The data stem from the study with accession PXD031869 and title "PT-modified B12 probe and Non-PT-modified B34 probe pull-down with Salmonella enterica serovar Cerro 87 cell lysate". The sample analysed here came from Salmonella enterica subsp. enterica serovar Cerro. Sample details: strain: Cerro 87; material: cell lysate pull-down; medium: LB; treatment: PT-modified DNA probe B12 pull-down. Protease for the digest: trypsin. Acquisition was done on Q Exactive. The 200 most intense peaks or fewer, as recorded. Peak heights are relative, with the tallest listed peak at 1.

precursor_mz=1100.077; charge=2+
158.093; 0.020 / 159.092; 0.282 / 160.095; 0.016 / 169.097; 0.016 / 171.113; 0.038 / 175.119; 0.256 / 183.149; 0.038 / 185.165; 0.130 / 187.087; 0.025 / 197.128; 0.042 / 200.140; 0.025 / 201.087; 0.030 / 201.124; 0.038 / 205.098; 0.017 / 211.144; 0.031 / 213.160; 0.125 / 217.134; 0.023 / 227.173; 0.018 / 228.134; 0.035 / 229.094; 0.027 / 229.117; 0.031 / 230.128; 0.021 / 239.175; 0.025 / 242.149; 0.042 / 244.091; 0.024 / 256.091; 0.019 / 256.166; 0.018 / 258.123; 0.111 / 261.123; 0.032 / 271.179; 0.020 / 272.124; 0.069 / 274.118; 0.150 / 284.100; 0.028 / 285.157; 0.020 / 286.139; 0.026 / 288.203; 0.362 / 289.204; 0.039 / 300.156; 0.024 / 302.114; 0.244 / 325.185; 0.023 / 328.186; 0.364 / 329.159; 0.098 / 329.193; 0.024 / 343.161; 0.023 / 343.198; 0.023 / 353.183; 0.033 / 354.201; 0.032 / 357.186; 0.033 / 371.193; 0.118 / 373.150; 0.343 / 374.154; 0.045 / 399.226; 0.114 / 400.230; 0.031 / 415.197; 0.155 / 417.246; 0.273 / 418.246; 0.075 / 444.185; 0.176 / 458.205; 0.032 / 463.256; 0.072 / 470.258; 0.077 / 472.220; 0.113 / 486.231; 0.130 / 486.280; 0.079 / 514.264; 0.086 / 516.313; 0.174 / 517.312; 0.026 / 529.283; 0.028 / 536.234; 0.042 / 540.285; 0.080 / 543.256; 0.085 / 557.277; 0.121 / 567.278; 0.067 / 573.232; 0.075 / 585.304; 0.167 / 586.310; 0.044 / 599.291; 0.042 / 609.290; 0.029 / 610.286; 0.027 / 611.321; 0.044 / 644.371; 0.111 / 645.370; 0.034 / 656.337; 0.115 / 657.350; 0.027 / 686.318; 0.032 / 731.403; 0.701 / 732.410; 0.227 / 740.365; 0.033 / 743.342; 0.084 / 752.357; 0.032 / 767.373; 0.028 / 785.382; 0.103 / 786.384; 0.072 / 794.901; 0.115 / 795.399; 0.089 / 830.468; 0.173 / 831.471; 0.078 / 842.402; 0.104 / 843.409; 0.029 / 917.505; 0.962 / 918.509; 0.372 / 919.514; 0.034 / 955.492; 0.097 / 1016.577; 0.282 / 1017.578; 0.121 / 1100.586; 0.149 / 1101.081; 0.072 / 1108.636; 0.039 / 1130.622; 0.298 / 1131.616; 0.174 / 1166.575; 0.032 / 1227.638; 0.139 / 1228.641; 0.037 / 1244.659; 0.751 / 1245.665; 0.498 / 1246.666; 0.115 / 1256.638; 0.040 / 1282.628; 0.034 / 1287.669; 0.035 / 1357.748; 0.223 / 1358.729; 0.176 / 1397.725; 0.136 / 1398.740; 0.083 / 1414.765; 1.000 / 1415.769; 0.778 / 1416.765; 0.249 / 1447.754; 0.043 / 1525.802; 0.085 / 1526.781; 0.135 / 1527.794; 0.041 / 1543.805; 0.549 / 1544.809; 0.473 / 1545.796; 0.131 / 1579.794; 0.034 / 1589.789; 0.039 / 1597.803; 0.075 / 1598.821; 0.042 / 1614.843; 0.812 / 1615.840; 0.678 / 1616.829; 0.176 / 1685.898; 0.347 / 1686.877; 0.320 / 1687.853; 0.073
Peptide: VLDWAAEGLNNVSVSQVELR [near certain, 99%]
Modified residues: none
Share of listed intensity explained: 82%
Bonds covered: 18 of 19
Measured neutral mass: 2198.139 Da
Order taken from the database: V1-L2
Fragment assignments: 175.119 y1 | 288.203 y2 | 417.246 y3 | 516.313 y4 | 644.371 y5 | 731.403 y6 | 830.468 y7 | 917.505 y8 | 1016.577 y9 | 1130.622 y10 | 1244.659 y11 | 1357.748 y12 | 1414.765 y13 | 1543.805 y14 | 1614.843 y15 | 1685.898 y16 | 213.160 b2 | 328.186 b3 | 514.264 b4 | 585.304 b5 | 656.337 b6 | 785.382 b7 | 842.402 b8 | 955.492 b9 | 1282.628 b12 | 158.093 y1-NH3 | 271.179 y2-NH3 | 1227.638 y11-NH3 | 1397.725 y13-NH3 | 1525.802 y14-H2O | 1526.781 y14-NH3 | 1597.803 y15-NH3 | 767.373 b7-H2O | 185.165 a2 | 171.113 int GL | 200.140 int LN-CO | 201.087 int AE | 201.124 int LD-CO | 228.134 int LN | 229.094 int NN | 229.117 int LD | 230.128 int WA-CO | 258.123 int WA | 272.124 int AAE | 274.118 int DW-CO | 285.157 int GLN | 300.156 int EGL | 302.114 int DW | 329.159 int WAA | 371.193 int AEGL | 373.150 int DWA | 415.197 int LDW | 444.185 int DWAA | 458.205 int WAAE | 470.258 int QVEL | 486.231 int LDWA | 159.092 W immonium | 160.095 W immonium M+1 | 289.204 y2 M+1 | 329.193 b3 M+1 | 374.154 int DWA M+1 | 418.246 y3 M+1 | 517.312 y4 M+1 | 586.310 b5 M+1 | 645.370 y5 M+1 | 732.410 y6 M+1 | 786.384 b7 M+1 | 831.471 y7 M+1 | 843.409 b8 M+1 | 918.509 y8 M+1 | 919.514 y8 M+2 | 1017.578 y9 M+1 | 1131.616 y10 M+1 | 1228.641 y11-NH3 M+1 | 1245.665 y11 M+1 | 1246.666 y11 M+2 | 1398.740 y13-NH3 M+1 | 1415.769 y13 M+1 | 1416.765 y13 M+2 | 1527.794 y14-NH3 M+1 | 1544.809 y14 M+1 | 1615.840 y15 M+1